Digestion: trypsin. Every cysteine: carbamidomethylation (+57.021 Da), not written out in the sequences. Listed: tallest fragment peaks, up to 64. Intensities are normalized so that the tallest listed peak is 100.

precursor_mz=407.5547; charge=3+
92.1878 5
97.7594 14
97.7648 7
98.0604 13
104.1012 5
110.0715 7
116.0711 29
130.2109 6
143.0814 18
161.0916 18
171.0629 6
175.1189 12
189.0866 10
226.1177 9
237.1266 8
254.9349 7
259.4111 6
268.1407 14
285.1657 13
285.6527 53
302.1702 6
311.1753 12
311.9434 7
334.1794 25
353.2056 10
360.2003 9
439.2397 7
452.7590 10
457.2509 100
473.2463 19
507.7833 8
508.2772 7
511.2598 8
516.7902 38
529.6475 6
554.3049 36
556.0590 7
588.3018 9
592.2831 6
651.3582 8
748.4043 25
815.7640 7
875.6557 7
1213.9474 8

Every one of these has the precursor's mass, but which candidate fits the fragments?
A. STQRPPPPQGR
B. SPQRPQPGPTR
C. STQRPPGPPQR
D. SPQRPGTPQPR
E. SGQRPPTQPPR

A
Series b and y, matched ions: 13 for A, 2 for B, 11 for C, 1 for D and 1 for E.

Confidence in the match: firm, 99%
Identified fragments: y1 175.1189 | y3 360.2003 | y4 457.2509 | y5 554.3049 | y6 651.3582 | y7 748.4043 | y8++ 452.7590 | y9++ 516.7902 | b2 189.0866 | b4 473.2463 | b4++ 237.1266 | b5++ 285.6527 | b6++ 334.1794 | y4-H2O 439.2397 | y9-NH3++ 508.2772 | a2 161.0916 | internal PQ 226.1177 | internal QR 285.1657